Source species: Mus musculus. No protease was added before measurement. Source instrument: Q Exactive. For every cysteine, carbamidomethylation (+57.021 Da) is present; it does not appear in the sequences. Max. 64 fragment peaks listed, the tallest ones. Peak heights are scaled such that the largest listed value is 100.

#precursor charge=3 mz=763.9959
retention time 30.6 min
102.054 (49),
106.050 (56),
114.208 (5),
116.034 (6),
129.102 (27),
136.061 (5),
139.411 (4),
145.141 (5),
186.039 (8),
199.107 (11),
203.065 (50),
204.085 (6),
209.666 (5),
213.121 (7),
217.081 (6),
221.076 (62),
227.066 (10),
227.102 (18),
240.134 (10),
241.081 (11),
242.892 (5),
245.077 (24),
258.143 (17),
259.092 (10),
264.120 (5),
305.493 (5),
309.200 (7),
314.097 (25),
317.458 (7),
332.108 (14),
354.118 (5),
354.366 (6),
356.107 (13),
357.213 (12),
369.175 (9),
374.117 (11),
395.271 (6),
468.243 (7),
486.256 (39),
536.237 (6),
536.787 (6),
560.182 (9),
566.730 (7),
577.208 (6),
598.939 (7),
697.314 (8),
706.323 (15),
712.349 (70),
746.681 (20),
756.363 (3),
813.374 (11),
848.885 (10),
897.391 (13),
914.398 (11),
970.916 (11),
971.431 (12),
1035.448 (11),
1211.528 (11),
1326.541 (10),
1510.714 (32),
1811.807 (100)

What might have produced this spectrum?
KEVEPEPTEEKDVDADEEDS (99%)

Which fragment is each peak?
1811.807	b16
712.349	b6
221.076	y2
106.050	y1
203.065	y2-H2O
102.054	imm. E
486.256	b4
1510.714	b13
245.077	int(DE)
227.102	int(EP)
258.143	b2
706.323	b12++
332.108	y3-H2O
897.391	b16-H2O++
356.107	int(DEE-H2O)
357.213	b3
374.117	int(DEE)
813.374	b14++
970.916	b17++
199.107	int(PT)
241.081	int(EE-H2O)
1035.448	b18++
240.134	b2-H2O
227.066	int(DE-H2O)
259.092	int(EE)
848.885	b15++
697.314	b12-H2O++
468.243	b4-H2O
217.081	int(DE-CO)

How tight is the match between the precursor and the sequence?
The calculated m/z is 763.9958, so the error is +0.1 ppm.

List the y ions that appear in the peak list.
y1 and y2.

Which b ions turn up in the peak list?
b2, b3, b4, b6, b12, b13, b14, b15, b16, b17 and b18.

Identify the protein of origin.
Eukaryotic translation initiation factor 2 subunit 2 (Eif2s2, Q99L45), residues 42 to 61.